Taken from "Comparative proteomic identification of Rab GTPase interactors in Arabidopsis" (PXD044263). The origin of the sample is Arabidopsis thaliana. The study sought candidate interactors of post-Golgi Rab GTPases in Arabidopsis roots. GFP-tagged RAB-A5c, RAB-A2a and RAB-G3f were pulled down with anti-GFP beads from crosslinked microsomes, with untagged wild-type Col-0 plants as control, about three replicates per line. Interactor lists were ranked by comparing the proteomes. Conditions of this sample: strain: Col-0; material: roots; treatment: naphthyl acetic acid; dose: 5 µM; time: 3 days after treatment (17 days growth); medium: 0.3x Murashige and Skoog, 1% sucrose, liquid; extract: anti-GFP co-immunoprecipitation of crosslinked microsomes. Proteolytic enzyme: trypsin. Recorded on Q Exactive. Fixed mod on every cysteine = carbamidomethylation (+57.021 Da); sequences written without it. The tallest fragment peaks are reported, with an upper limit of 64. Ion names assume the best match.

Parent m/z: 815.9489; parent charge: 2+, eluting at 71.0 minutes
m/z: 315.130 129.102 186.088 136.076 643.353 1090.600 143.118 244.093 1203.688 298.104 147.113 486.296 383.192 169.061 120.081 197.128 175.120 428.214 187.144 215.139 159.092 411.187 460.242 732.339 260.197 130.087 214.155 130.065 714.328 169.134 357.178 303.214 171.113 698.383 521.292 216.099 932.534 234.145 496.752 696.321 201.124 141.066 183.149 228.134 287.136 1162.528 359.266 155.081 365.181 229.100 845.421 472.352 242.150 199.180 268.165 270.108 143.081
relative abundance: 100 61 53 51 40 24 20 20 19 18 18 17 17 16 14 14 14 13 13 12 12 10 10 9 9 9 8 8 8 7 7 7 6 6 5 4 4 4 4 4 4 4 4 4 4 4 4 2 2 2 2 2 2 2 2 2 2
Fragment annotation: 147.11 (y1), 260.20 (y2), 359.27 (y3), 472.35 (y4), 932.53 (y8), 1090.60 (y10), 1203.69 (y11), 186.09 (b2), 315.13 (b3), 428.21 (b4), 129.10 (y1-H2O), 130.09 (y1-NH3), 169.06 (b2-NH3), 298.10 (b3-NH3), 411.19 (b4-NH3), 287.14 (a3), 143.12 (int IG-CO), 171.11 (int IG), 216.10 (int NE-CO), 244.09 (int NE), 357.18 (int NEI)
Hits: {"ANEIIGTTTEELVLK": "99%"}
Mods: none
Theoretical neutral mass: 1629.8825 Da
Mass error: +0.4 ppm
Explained intensity: 57%
Bonds covered: 9 of 14
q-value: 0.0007
Precursor neutral mass: 1629.883 Da